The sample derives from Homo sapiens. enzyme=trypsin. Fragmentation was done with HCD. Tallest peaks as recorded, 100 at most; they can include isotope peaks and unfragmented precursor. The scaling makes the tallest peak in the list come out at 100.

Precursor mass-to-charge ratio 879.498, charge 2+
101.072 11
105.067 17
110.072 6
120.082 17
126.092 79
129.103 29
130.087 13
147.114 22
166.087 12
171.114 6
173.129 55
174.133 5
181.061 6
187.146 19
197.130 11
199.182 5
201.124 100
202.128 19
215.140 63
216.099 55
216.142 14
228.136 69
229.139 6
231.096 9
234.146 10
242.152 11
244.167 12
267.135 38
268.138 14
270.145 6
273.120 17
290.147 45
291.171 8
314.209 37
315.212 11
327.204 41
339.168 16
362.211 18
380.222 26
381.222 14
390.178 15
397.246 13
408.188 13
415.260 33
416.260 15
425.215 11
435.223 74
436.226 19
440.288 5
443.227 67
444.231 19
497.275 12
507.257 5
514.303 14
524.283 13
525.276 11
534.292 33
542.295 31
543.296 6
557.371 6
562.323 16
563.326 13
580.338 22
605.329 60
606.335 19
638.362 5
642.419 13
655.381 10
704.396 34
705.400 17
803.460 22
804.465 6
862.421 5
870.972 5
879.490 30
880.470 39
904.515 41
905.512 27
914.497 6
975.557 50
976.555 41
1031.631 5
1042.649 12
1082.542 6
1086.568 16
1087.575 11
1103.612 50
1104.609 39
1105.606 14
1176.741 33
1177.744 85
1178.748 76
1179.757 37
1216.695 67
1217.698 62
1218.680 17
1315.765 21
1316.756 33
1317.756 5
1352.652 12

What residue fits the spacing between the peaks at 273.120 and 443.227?
Spacing 170.107 -> lysine (K) with acetylation, residue mass 170.106.

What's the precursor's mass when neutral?
Neutral mass = 2 × (m/z − 1.00728) = 1756.981 Da.

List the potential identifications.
{"SQGK[Acetyl]VLQATVVAVGSGSK": "high, 95%"}

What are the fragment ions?
147.11  y1
234.15  y2
291.17  y3
435.22  y5
534.29  y6
605.33  y7
704.40  y8
803.46  y9
904.52  y10
975.56  y11
1103.61  y12
1216.70  y13
1315.77  y14
216.10  b2
273.12  b3
443.23  b4
542.30  b5
655.38  b6
129.10  y1-H2O
130.09  y1-NH3
425.22  b4-H2O
524.28  b5-H2O
514.30  a5
879.49  p++
228.14  int. AVG
327.20  int. GK[Acetyl]V
440.29  int. GK[Acetyl]VL
101.07  Q immonium
126.09  K(ac)-NH3 immonium
229.14  int. AVG iso1
436.23  y5 iso1
444.23  b4 iso1
543.30  b5 iso1
606.34  y7 iso1
705.40  y8 iso1
804.47  y9 iso1
905.51  y10 iso1
976.56  y11 iso1
1104.61  y12 iso1
1105.61  y12 iso2
1217.70  y13 iso1
1316.76  y14 iso1
1317.76  y14 iso2

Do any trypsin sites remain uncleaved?
Count: 0.

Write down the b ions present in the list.
b2, b3, b4, b5 and b6.

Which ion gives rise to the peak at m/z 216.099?
m/z 216.099 = b2; the first 2 residues (SQ), charge 1+.